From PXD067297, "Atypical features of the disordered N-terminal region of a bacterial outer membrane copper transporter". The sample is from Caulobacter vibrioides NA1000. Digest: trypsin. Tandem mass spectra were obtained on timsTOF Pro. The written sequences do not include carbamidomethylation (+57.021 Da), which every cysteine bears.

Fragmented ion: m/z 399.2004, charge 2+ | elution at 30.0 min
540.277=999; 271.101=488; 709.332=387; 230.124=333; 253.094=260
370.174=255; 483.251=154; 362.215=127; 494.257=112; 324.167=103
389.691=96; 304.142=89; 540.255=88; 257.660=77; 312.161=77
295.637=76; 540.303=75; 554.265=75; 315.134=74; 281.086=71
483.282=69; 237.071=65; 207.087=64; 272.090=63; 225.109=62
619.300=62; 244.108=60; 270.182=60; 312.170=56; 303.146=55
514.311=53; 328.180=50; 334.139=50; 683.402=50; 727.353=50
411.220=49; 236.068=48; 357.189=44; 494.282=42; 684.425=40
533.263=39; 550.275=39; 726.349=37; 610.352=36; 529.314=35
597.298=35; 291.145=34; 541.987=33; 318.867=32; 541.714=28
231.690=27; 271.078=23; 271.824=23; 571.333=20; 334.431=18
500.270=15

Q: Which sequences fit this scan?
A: {"AWGLVDH": 0.98}

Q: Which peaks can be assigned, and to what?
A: 230.12 a2, 253.09 y2-H2O, 270.18 GLV internal, 271.10 y2, 357.19 WGL internal, 370.17 y3, 483.25 y4, 540.28 y5, 726.35 y6

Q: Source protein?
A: ATP-dependent Clp protease proteolytic subunit (clpP, B8GX16), residues 190 to 196.